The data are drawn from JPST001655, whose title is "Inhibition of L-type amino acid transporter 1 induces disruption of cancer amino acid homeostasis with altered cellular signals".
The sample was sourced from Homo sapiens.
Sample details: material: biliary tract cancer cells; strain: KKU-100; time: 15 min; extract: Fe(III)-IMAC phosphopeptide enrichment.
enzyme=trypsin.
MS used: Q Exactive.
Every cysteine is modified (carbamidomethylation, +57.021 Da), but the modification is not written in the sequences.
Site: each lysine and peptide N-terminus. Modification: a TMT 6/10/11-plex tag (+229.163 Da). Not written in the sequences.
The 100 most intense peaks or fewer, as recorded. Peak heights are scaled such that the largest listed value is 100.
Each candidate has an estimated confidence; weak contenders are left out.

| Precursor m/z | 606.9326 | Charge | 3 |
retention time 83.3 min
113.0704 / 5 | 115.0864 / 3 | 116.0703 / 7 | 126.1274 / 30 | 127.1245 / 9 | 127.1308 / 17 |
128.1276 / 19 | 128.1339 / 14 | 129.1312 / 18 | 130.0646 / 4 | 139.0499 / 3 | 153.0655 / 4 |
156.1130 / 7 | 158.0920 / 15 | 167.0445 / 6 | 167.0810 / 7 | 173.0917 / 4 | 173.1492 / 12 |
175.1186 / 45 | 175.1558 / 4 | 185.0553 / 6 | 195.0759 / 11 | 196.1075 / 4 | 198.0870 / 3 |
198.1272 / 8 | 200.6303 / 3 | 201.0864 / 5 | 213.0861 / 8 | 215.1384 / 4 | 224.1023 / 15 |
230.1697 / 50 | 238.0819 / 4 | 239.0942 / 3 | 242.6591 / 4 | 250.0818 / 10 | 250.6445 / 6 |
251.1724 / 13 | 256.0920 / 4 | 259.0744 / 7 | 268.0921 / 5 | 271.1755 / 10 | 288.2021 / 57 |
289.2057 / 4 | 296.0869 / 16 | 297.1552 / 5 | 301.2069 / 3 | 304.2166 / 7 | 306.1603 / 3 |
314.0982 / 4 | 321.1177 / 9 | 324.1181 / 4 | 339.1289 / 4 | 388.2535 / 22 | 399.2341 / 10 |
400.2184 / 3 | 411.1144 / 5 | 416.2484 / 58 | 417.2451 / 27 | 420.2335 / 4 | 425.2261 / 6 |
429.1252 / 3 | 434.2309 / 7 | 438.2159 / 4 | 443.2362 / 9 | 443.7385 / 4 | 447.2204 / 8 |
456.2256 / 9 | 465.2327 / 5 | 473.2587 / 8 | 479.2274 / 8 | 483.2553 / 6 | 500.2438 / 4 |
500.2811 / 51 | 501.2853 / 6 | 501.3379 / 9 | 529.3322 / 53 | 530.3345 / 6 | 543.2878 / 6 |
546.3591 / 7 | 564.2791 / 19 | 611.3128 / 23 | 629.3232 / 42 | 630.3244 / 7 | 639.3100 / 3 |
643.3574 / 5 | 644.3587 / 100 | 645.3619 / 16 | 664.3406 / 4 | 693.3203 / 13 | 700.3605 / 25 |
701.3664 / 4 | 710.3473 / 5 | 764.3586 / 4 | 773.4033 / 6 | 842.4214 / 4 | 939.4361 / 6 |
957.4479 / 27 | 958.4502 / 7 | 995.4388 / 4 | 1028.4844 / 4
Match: WLDES[Phospho]DAEM[Oxidation]ELR
Est. probability: 99%
PTMs: phosphorylation on S5 and oxidation on M9; Molecular formula: C71[13C]4H117N17[15N]O30PS; Mass error: +0.8 ppm; Intensity explained: 68%; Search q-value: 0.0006; From protein: Very-long-chain (3R)-3-hydroxyacyl-CoA dehydratase 3 (HACD3, Q9P035); Position in protein: 110-121; Neutral mass: 1817.776 Da; Order taken from the database: S5-D6
What each peak is:
tag reporter: 126.1274
tag reporter: 127.1245
tag reporter: 127.1308
tag reporter: 128.1276
tag reporter: 128.1339
tag reporter: 129.1312
y1-NH3: 158.0920
internal AE-CO: 173.0917
y1: 175.1186
internal AE: 201.0864
intact tag: 230.1697
y2-NH3: 271.1755
y2: 288.2021
y2 isotope: 289.2057
a1: 388.2535
y3-H2O: 399.2341
y3-NH3: 400.2184
b1: 416.2484
y3: 417.2451
y4-CH4SO: 500.2811
y4-CH4SO isotope: 501.2853
a2: 501.3379
b2: 529.3322
b2 isotope: 530.3345
y4: 564.2791
y5-CH4SO: 629.3232
y5-CH4SO isotope: 630.3244
b3: 644.3587
b3 isotope: 645.3619
y5: 693.3203
y6-CH4SO: 700.3605
y6-CH4SO isotope: 701.3664
y6: 764.3586
b4: 773.4033
b5-H3PO4: 842.4214
b6-H3PO4: 957.4479
b6-H3PO4 isotope: 958.4502
b7-H3PO4: 1028.4844